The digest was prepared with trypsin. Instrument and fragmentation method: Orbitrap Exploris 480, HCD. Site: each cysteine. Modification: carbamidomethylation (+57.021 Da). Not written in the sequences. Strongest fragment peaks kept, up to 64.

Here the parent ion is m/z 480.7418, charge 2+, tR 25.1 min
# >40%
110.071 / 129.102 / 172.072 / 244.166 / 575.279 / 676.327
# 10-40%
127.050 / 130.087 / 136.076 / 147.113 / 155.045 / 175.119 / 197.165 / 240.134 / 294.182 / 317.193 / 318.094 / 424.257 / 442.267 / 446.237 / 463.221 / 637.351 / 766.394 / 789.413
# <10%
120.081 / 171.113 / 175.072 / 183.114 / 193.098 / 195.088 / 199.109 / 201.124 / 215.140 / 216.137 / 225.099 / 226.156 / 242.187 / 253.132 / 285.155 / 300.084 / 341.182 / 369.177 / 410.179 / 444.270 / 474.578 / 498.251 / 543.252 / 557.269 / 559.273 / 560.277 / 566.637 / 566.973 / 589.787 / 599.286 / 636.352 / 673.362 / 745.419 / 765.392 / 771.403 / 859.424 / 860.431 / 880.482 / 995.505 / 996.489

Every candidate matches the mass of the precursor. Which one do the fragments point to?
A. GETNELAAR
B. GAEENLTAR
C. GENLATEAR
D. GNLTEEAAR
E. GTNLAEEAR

D.

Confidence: 0.99
Fragment assignments: [(175.12, "y1"), (317.19, "y3"), (446.24, "y4"), (575.28, "y5"), (676.33, "y6"), (789.41, "y7"), (172.07, "b2"), (285.16, "b3"), (557.27, "y5-18"), (771.40, "y7-18"), (155.05, "b2-17"), (369.18, "b4-17")]